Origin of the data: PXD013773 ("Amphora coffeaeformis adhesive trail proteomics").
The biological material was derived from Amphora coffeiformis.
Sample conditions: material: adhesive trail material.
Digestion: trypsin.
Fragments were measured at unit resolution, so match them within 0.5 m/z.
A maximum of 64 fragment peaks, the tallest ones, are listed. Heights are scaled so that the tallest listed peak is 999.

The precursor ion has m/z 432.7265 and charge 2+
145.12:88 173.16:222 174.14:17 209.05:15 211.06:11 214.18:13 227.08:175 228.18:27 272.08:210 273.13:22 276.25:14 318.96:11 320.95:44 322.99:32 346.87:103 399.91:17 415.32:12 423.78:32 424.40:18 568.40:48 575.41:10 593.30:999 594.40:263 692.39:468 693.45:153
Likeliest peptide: TAVPGYEK
Confidence: probable
Elemental formula: C39H61N9O13; Calculated mass: 863.4389 Da; Precursor mass error: -0.5 ppm; Intensity explained: 84%; Bond coverage: 2 of 7; Protein's organism: Amphora coffeiformis; Precursor neutral mass: 863.438 Da
Fragment ions: y5 = 593.30 | y6 +V = 692.39 | y6++ = 346.87 | b2 +TA = 173.16 | b3 +V = 272.08 | a2 = 145.12 | precursor-H2O++ = 423.78 | y5 isotope = 594.40 | y6 isotope = 693.45